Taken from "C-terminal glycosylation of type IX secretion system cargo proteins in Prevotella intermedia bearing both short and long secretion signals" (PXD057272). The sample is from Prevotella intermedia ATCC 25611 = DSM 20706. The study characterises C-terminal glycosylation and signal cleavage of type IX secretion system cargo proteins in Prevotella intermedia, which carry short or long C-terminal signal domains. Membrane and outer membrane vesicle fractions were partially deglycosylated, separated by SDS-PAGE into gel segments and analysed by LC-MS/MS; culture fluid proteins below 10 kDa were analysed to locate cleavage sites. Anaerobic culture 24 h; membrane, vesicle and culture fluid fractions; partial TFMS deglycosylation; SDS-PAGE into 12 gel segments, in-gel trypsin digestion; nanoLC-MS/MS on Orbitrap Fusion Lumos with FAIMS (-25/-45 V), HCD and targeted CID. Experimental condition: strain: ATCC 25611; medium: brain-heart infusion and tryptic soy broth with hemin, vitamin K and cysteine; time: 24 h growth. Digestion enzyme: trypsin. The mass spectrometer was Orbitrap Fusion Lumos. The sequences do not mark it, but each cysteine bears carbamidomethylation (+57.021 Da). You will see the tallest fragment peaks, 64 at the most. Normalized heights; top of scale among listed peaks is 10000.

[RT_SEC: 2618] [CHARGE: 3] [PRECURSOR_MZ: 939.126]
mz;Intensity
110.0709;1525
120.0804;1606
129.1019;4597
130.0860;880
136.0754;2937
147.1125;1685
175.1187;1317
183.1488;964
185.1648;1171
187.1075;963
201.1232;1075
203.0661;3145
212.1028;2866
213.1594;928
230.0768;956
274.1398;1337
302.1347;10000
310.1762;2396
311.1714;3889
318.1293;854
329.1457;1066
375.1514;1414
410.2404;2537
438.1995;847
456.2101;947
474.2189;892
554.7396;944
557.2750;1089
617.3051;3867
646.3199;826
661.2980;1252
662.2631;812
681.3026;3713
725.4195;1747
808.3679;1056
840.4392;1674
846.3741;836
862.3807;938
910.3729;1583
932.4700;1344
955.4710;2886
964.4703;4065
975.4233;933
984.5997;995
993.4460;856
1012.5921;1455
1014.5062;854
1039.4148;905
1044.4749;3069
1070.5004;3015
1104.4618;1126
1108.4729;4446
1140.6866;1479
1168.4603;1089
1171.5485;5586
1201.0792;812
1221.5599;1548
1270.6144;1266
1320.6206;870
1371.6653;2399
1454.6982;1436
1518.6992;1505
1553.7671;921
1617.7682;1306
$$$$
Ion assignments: [(302.1347, "b_3"), (1171.5485, "y_10"), (129.1019, "y_1-H2O"), (964.4703, "y_17²⁺"), (311.1714, "VPN internal"), (203.0661, "b_2"), (1070.5004, "y_9"), (136.0754, "imm(Y)"), (955.4710, "y_8"), (212.1028, "PN internal"), (410.2404, "VPNV internal"), (1371.6653, "y_12"), (310.1762, "y_2"), (725.4195, "y_6"), (147.1125, "y_1"), (840.4392, "y_7"), (1518.6992, "y_13"), (1454.6982, "y_13-CH4SO"), (375.1514, "GTTD internal"), (932.4700, "y_17-CH4SO²⁺"), (274.1398, "a_3"), (1617.7682, "y_14"), (1270.6144, "y_11"), (185.1648, "VL-CO internal"), (557.2750, "PNVVM[Oxidation] internal"), (201.1232, "TV internal"), (213.1594, "VL internal"), (1553.7671, "y_14-CH4SO"), (130.0860, "y_1-NH3"), (318.1293, "TTD internal"), (1201.0792, "y_22²⁺")]
Interpretation: SDVLGTTDVPNVVM[Oxidation]TVTDDDSKTVYK
Confidence in the match: 0.99
Chemical formula: C119H195N29O47S; Theoretical neutral mass: 2814.3481 Da; Intensity explained: 61%; Observed mass: 2814.356 Da; Stretches of unproven order: S1-D2, G5-V9, P10-V12, S21-V24